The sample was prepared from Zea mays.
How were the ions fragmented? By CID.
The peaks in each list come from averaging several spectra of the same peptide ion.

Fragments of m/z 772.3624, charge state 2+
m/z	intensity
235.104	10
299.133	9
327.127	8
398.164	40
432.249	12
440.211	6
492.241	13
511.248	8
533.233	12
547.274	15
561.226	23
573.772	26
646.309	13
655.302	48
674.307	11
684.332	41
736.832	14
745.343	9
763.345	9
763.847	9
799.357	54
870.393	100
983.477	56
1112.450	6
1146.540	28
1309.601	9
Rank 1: AYYYLADHDVASR - 0.99
Theoretical neutral mass: 1542.7103 Da
Intensity explained: 100%
Bond coverage: 9 of 12
Labelled peaks: {"235.104": "b2", "299.133": "internal YY-CO", "327.127": "internal YY", "398.164": "b3", "432.249": "y4", "440.211": "internal YYL", "492.241": "y9++", "511.248": "internal YYLA", "533.233": "a4", "547.274": "y5", "561.226": "b4", "573.772": "y10++", "646.309": "a5", "655.302": "y11++", "674.307": "b5", "684.332": "y6", "736.832": "y12++", "745.343": "b6", "763.345": "precursor-H2O++", "763.847": "precursor-H2O++ 13C", "799.357": "y7", "870.393": "y8", "983.477": "y9", "1112.450": "b9", "1146.540": "y10", "1309.601": "y11"}